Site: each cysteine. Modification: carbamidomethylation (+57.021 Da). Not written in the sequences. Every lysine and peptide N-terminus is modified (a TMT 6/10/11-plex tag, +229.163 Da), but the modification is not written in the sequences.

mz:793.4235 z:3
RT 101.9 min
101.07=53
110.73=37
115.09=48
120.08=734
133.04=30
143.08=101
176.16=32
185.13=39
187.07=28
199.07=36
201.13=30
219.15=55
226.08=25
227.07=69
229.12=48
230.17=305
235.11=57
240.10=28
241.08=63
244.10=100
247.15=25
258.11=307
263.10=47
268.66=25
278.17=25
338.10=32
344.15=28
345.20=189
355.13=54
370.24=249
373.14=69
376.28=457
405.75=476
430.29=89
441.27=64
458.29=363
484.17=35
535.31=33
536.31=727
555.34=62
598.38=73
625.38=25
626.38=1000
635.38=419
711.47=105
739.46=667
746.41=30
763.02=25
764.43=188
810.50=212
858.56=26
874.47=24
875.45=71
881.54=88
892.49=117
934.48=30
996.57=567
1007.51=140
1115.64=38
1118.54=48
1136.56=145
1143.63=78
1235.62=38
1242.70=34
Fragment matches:
376.28 y1+ +K
536.31 y2+ +C
268.66 y2++
635.38 y3+ +V
764.43 y4+ +E
892.49 y5+ +Q
1007.51 y6+ +D
1136.56 y7+ +E
1235.62 y8+ +V
345.20 b1+ +D
458.29 b2+ +L
555.34 b3+ +P
626.38 b4+ +A
739.46 b5+ +I
810.50 b6+ +A
881.54 b7+ +A
996.57 b8+ +D
1143.63 b9+ +F
1242.70 b10+ +V
746.41 y4-H2O+
874.47 y5-H2O+
875.45 y5-NH3+
1118.54 y7-H2O+
430.29 a2+
598.38 a4+
711.47 a5+
1115.64 a9+
115.09 internal AA-CO
143.08 internal AA
185.13 internal AI
187.07 internal AD
201.13 internal VE-CO
219.15 internal FV-CO
229.12 internal VE
235.11 internal DF-CO
240.10 internal QE-H2O
244.10 internal DQ
247.15 internal FV
258.11 internal QE
263.10 internal DF
344.15 internal VED
355.13 internal EDQ-H2O
373.14 internal EDQ
101.07 imm(Q)
120.08 imm(F)
133.04 imm(C(cam))
230.17 whole tag
First choice: DLPAIAADFVEDQEVCK
Estimated probability: 0.99
Could also be: none
Modifications: only the fixed ones
Calculated monoisotopic mass: 2377.2241 Da
Precursor error: +10.3 ppm
From protein: Albumin (Alb, P07724)
Protein positions: 325-341
Neutral mass: 2377.249 Da
Termini: one end was not made by the enzyme

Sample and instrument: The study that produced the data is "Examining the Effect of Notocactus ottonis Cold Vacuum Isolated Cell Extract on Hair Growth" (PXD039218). Experimental condition: organism: Mus musculus; material: skin; treatment: vehicle (propylene glycol, ethanol, water); time: 1 week; fraction: 4. The peptides come from proteins digested with trypsin. Which instrument and fragmentation? Q Exactive and HCD.